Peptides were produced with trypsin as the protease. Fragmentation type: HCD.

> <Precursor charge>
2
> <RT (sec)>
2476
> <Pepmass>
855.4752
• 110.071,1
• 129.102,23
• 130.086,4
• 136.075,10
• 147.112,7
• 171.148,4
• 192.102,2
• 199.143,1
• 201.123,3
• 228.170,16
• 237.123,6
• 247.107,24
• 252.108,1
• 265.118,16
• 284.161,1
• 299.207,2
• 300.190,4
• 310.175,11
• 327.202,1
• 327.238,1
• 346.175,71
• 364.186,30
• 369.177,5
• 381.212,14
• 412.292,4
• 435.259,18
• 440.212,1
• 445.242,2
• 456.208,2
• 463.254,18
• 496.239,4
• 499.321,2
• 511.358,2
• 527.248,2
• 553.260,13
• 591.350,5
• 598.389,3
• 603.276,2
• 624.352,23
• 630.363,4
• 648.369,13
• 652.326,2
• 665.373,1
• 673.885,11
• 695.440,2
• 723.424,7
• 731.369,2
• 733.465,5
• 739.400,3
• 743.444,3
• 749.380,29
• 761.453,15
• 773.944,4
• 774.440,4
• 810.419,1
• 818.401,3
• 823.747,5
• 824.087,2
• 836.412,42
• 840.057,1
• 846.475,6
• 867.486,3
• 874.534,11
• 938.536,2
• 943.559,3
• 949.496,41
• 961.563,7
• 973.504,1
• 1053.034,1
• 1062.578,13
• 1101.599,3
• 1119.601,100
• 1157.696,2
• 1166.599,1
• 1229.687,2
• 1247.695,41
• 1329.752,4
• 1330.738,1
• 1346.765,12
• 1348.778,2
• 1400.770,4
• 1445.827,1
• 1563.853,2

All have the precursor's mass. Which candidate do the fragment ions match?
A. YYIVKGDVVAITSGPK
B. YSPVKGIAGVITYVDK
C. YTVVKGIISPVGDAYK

Option C: YTVVKGIISPVGDAYK. Matched b and y ions per candidate: 4 for A, 3 for B and 29 for C.

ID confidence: confident
Annotation:
y1-H2O 129.102
y1-NH3 130.086
Imm-Y 136.075
y1 147.112
int VV-CO 171.148
int VV 199.143
int TV 201.123
int VK 228.170
a2 237.123
b2-H2O 247.107
b2 265.118
int SPV 284.161
int KGI 299.207
int TVV 300.190
y2 310.175
int VVK 327.238
b3-H2O 346.175
b3 364.186
int PVGD 369.177
y3 381.212
int KGII 412.292
a4 435.259
int PVGDA 440.212
b4-H2O 445.242
b4 463.254
y4 496.239
y5 553.260
b5 591.350
int PVGDAY 603.276
y12++ 624.352
b6-H2O 630.363
b6 648.369
y6 652.326
b13++ 665.373
y13++ 673.885
y14++ 723.424
y7-H2O 731.369
b7-H2O 743.444
y7 749.380
b7 761.453
y15++ 773.944
y15++ M+1 774.440
y8-H2O 818.401
y8 836.412
precursor-H2O++ 846.475
b8 874.534
b9-H2O 943.559
y9 949.496
b9 961.563
y10 1062.578
y11-H2O 1101.599
y11 1119.601
b11 1157.696
y12-H2O 1229.687
y12 1247.695
y13 1346.765
b14 1400.770
y14 1445.827